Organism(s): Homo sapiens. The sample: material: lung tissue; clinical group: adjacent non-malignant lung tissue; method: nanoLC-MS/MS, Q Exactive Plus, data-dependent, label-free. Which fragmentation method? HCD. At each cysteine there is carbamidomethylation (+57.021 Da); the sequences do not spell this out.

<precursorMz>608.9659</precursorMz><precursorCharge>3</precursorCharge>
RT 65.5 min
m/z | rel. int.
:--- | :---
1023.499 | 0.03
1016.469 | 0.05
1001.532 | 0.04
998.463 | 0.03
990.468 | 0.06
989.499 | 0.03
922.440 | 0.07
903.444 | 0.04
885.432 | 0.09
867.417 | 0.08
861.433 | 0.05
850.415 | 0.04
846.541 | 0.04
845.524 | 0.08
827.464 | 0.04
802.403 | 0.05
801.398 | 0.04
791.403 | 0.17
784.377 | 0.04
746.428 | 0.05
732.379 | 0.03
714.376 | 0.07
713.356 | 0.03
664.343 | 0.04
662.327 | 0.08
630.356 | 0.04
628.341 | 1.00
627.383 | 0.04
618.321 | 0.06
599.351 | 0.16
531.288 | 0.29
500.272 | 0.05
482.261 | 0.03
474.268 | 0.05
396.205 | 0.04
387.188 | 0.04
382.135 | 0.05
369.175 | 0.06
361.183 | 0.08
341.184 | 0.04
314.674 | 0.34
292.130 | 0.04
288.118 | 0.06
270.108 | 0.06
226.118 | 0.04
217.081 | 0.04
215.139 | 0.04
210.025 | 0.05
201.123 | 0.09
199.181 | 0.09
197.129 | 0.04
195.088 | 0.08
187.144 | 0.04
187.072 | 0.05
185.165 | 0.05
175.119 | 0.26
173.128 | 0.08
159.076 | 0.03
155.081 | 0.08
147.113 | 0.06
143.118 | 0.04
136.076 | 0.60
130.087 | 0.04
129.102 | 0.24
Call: AN[+0.9840]TVLSGGTTMYPGIADR
Assignment confidence: very high
Calculated mass: 1823.8724 Da; Explained intensity: 65%
Marked peaks: 628.34 (y_6); 136.08 (Y immonium); 314.67 (y_6^2); 531.29 (y_5); 175.12 (y_1); 791.40 (y_7); 885.43 (b_10-H2O); 201.12 (TV internal); 155.08 (PG internal); 361.18 (y_3); 173.13 (TV-CO internal); 922.44 (y_8); 270.11 (b_3-H2O); 369.18 (b_4-H2O); 288.12 (b_3); 474.27 (y_4); 1016.47 (b_11-H2O); 187.07 (b_2); 500.27 (b_5); 802.40 (b_9); 387.19 (b_4); 784.38 (b_9-H2O); 903.44 (b_10); 396.21 (y_7^2); 217.08 (N[+0.9840]T internal); 159.08 (a_2); 1023.50 (y_9); 482.26 (b_5-H2O)